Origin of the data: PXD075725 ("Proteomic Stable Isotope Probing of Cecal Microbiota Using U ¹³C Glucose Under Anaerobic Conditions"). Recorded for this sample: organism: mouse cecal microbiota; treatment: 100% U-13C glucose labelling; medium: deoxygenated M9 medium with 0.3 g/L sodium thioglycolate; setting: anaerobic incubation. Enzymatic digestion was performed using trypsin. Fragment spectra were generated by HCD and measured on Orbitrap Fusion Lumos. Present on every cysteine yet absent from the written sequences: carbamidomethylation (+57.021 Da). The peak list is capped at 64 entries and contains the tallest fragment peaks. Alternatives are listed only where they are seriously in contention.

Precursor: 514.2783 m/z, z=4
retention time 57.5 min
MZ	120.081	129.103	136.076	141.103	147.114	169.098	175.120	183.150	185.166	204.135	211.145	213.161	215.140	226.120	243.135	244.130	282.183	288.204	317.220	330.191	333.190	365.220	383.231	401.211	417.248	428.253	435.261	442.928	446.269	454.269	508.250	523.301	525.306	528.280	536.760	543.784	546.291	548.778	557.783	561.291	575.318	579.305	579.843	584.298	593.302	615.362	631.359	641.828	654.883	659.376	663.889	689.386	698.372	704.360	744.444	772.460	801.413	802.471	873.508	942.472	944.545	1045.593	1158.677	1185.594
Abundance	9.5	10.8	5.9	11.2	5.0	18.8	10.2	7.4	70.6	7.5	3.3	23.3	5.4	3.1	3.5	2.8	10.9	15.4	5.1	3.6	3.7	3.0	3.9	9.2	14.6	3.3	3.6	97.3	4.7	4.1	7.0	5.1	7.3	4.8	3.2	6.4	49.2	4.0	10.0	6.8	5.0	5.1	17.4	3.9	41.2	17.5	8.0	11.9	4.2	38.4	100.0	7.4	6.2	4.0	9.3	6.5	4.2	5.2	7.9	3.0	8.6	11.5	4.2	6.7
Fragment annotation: y1 (175.120); y2 (288.204); y3 (417.248); y4 (546.291); y5 (659.376); y5 2+ (330.191); y6 (772.460); y7 2+ (435.261); b2 (244.130); b4 (428.253); b9 2+ (508.250); b10 2+ (557.783); b11 (1185.594); b11 2+ (593.302); b12 2+ (641.828); b13 2+ (698.372); y4-H2O (528.280); b2-H2O (226.120); b10-H2O 2+ (548.778); b11-H2O 2+ (584.298); int APL (282.183); imm Y (136.076)
Possible peptides:
- DKAIAYHDTVAPLLEEIR, probability 99%
Molecular formula: C92H148N24O29
Calculated mass: 2053.0844 Da
Explained intensity: 32%
Bonds covered: 11 of 17
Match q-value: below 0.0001
Observed mass: 2053.084 Da
Likely also present: IVPALTAALKDELGK, 3+, precursor 513.64. Ions: y1 (147.114); y2 (204.135); b2 (213.161); y3 (317.220); y5 (561.291); y6 (689.386); y7 (802.471); y8 (873.508); y9 (944.545); y10 (1045.593); y11 (1158.677)